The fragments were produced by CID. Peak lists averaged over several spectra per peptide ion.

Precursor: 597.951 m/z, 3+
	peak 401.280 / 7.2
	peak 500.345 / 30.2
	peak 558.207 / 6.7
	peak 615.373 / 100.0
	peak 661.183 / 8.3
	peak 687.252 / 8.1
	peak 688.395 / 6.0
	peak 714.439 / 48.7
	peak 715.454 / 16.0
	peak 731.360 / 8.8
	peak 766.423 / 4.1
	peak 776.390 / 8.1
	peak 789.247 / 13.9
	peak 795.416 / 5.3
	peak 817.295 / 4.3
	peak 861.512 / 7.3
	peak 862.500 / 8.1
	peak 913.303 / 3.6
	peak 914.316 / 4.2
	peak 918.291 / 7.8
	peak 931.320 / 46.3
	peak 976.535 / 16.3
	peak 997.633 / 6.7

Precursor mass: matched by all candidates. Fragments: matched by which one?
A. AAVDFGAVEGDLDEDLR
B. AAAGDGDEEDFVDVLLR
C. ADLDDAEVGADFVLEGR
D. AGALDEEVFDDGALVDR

Which one? B, AAAGDGDEEDFVDVLLR. Number of matched b and y ions: 1 for A, 9 for B, 0 for C and 0 for D.

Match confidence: 99%
Fragment matches:
  401.280 y3
  500.345 y4
  558.207 b7
  615.373 y5
  687.252 b8
  714.439 y6
  715.454 y6 isotope
  861.512 y7
  913.303 b10-H2O
  914.316 b10-H2O isotope
  931.320 b10
  976.535 y8